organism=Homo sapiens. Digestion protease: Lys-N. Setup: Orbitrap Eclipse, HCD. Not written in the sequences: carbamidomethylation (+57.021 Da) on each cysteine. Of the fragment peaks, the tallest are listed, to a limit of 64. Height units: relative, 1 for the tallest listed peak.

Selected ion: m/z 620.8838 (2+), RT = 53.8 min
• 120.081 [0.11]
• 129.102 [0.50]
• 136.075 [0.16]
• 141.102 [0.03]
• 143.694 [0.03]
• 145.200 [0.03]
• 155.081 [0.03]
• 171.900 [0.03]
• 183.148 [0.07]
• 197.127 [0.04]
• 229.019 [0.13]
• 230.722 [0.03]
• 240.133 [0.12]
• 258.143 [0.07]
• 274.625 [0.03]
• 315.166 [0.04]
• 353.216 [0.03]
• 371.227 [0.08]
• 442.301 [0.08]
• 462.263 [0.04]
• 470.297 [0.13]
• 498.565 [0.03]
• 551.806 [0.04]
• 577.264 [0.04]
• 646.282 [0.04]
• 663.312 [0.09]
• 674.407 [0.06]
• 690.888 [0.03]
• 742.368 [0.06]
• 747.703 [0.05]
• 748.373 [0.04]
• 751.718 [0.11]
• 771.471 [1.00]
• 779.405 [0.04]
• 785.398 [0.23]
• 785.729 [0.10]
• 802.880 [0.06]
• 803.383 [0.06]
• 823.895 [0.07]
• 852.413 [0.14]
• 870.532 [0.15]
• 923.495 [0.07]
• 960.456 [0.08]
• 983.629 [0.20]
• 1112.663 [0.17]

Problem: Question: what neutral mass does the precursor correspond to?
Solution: By the relation M = (m/z − 1.00728) × 2, M is 1239.753 Da.

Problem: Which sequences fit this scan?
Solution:
1. KEIVPVLVSTR (0.99)

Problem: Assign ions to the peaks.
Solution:
771.47,y7
983.63,y9
1112.66,y10
870.53,y8
470.30,b4
240.13,b2-H2O
442.30,a4
371.23,b3
258.14,b2
674.41,y6
197.13,int(VP)
462.26,y4
353.22,b3-H2O